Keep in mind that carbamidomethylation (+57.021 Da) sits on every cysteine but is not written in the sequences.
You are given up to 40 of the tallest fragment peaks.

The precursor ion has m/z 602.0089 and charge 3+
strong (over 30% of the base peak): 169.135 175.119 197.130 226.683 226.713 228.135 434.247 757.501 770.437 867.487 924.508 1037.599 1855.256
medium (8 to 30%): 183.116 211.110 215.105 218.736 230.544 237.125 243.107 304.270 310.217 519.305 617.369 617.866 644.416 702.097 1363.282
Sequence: LGPTRERGGLPVIEGPR
Match probability: 90%
PTMs: none | Elemental formula: C78H134N26O23 | Share of listed intensity explained: 49% | From protein: Peripheral-type benzodiazepine receptor-associated protein 1 (TSPOAP1, O95153) | Observed mass: 1803.005 Da | Stretches of unproven order: L1-G8, P11-V12, I13-P16
What each peak is:
* 228.14 = int. GGL
* 924.51 = b9
* 1037.60 = b10
* 434.25 = b8++
* 867.49 = b8
* 175.12 = y1
* 519.31 = b10++
* 617.87 = b12++ isotope
* 617.37 = b12++
* 310.22 = int. LPV

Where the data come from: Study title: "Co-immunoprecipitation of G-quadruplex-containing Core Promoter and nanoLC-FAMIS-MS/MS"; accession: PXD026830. Source organism: Homo sapiens. The study asks how G-quadruplex structures in core promoter DNA influence transcription by identifying nuclear proteins that bind a biotin-labeled G4-forming core promoter DNA. Pull-downs with HEK293T nuclear extract were done with or without the G4-stabilizing ligand TMPyP4 (20 µM). Biotinylated G4-containing core promoter DNA on streptavidin beads incubated with HEK293T nuclear extract ± TMPyP4; on-bead two-step trypsin digestion in urea, C18 StageTip desalting; EASY-nLC Hypersil GOLD C18, 3 h gradient, Orbitrap Exploris 480 with FAIMS Pro. Recorded for this sample: strain: HEK293T; material: nuclear extract; extract: pull-down with biotinylated G4-containing core promoter DNA; treatment: TMPyP4; dose: 20 µM. Proteolysis was carried out with trypsin. The mass spectrometer used was Orbitrap Exploris 480, with HCD as the fragmentation method.